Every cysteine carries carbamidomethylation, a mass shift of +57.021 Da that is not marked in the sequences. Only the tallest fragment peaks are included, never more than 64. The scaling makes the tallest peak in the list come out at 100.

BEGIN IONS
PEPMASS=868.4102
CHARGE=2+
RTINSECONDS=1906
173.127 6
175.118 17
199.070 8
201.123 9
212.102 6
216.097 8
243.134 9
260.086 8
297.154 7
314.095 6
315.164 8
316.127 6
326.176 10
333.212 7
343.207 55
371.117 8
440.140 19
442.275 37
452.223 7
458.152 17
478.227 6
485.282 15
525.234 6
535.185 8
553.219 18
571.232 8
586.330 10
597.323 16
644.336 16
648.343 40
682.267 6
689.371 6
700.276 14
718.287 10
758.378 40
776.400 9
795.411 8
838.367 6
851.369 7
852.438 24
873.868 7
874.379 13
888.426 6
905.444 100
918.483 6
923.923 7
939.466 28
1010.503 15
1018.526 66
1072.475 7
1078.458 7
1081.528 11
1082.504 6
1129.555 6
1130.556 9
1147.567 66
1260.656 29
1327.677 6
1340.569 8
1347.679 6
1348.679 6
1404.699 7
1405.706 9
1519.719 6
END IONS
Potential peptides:
  ESDGSLEIFNSDVPAR | 99%
PTMs: none
Precursor error: -0.1 ppm
Intensity explained: 61%
Backbone bonds with an ion: 12 of 15
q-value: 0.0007
Protein: Sucrose nonfermenting 4-like protein (AKINbetagamma, A0A7T3ISJ4)
Residues: 105-120
Measured neutral mass: 1734.806 Da
Order taken from the database: E1-S2, S11-D12, P14-A15
Peak labels: SL-CO internal 173.13, y1 175.12, b2-H2O 199.07, SL internal 201.12, LE internal 243.13, SDG internal 260.09, b3-H2O 314.10, y3-NH3 326.18, y3 343.21, b4-H2O 371.12, y4 442.28, b5-H2O 458.15, b6-H2O 571.23, y6 644.34, b7-H2O 700.28, b7 718.29, y7 758.38, y8-NH3 888.43, y8 905.44, y9 1018.53, y10-H2O 1129.56, y10-NH3 1130.56, y10 1147.57, y11 1260.66, y12 1347.68, y12 M+1 1348.68, y13 1404.70, y13 M+1 1405.71, y14 1519.72

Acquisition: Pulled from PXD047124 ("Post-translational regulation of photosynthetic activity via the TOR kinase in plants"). The biological source of the sample is Nicotiana benthamiana. Sample conditions: material: leaf; treatment: AZD-8055 (TOR inhibitor); dose: 10 µM. Proteins were subjected to digestion with trypsin. Data were collected with HCD fragmentation on Q Exactive.